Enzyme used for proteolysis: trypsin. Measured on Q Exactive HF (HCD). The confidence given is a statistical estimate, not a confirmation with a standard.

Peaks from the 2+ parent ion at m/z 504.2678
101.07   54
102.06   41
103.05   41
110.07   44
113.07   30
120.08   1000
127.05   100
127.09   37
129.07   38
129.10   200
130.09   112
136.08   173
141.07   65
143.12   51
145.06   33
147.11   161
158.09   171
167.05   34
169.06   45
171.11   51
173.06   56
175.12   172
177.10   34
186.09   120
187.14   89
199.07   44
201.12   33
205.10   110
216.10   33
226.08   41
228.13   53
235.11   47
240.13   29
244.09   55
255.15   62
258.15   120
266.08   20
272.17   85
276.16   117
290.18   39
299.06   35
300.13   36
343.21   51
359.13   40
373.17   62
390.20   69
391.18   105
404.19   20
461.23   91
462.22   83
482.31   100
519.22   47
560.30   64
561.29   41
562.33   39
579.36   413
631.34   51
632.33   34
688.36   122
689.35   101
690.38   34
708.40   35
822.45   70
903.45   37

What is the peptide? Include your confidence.
NANEPPLPR, probability 0.99

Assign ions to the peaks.
175.12 y1; 272.17 y2; 482.31 y4; 579.36 y5; 290.18 y5^2; 822.45 y7; 186.09 b2; 300.13 b3; 255.15 y2-NH3; 562.33 y5-NH3; 169.06 b2-NH3; 158.09 a2; 102.06 E immonium

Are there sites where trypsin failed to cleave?
No.

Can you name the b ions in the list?
b2 and b3.

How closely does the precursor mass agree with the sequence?
The calculated m/z is 504.2671, so the error is +1.4 ppm.